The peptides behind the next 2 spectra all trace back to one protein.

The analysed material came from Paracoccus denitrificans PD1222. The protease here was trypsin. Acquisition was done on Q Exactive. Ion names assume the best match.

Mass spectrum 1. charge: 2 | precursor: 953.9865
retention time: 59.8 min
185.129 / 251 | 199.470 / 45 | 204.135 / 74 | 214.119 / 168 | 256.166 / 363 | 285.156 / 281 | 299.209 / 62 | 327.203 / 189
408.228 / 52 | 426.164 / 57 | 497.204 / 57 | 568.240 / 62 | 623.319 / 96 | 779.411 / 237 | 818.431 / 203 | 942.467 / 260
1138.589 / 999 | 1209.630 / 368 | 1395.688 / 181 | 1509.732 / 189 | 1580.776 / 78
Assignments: b2+ = 185.13 | y2+ = 204.14 | internal VN = 214.12 | b3+ = 256.17 | internal AAAA = 285.16 | a4+ = 299.21 | b4+ = 327.20 | y4+ = 408.23 | y6+ = 623.32 | y8+ = 779.41 | y9+ = 942.47 | y11+ = 1138.59 | y12+ = 1209.63 | y14+ = 1395.69 | y15+ = 1509.73 | y16+ = 1580.78
Potential peptides:
* IAAAANGEAPVYGVNTGFGK (confidence 99%)

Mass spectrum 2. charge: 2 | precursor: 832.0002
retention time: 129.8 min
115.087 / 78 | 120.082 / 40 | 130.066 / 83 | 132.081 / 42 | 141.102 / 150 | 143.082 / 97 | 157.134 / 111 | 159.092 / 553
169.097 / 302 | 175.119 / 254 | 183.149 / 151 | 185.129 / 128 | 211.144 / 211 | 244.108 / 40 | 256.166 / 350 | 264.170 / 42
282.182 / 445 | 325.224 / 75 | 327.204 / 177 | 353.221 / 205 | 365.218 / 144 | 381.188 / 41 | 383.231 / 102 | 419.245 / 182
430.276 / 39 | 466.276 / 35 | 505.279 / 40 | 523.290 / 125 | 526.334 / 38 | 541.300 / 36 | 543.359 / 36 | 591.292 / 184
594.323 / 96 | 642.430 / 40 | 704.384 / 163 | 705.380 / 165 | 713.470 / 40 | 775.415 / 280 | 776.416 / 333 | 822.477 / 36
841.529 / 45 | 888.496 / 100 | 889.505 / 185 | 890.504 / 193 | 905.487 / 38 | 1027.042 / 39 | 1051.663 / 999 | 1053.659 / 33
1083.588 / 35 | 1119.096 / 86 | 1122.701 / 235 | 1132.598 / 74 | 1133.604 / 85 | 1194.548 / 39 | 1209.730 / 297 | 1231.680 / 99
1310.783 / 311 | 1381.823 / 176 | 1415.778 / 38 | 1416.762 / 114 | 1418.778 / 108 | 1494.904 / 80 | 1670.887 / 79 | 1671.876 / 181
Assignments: a2+ = 141.10 | internal LA-CO = 157.13 | b2+ = 169.10 | y1+ = 175.12 | internal PL-CO = 183.15 | internal LA = 185.13 | internal PL = 211.14 | b3-H2O+ = 264.17 | b3+ = 282.18 | a4+ = 325.22 | b4+ = 353.22 | internal PLAT = 383.23 | y4+ = 430.28 | b6-H2O+ = 523.29 | y10++ = 526.33 | b6+ = 541.30 | y5+ = 543.36 | b7-H2O+ = 594.32 | y6+ = 642.43 | y7+ = 713.47 | b9+ = 822.48 | y8+ = 841.53 | y10+ = 1051.66 | y11+ = 1122.70 | y12+ = 1209.73 | y13+ = 1310.78 | y14+ = 1381.82 | y15+ = 1494.90
Potential peptides:
* APLATSAPLQAVIAALR (confidence 99%)
Likely interfering peptide: AALALTAAHPELAQGWIALGDMLR (3+), giving b2+ = 143.08 | b3+ = 256.17 | b4+ = 327.20 | y3+ = 419.25 | y5+ = 591.29 | y7+ = 775.42 | y8+ = 888.50

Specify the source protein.
Histidine ammonia-lyase (hutH, A1AZX9).

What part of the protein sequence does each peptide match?
IAAAANGEAPVYGVNTGFGK (43-62), APLATSAPLQAVIAALR (455-471).

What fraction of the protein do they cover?
Out of 513 residues, 37; that is 7%.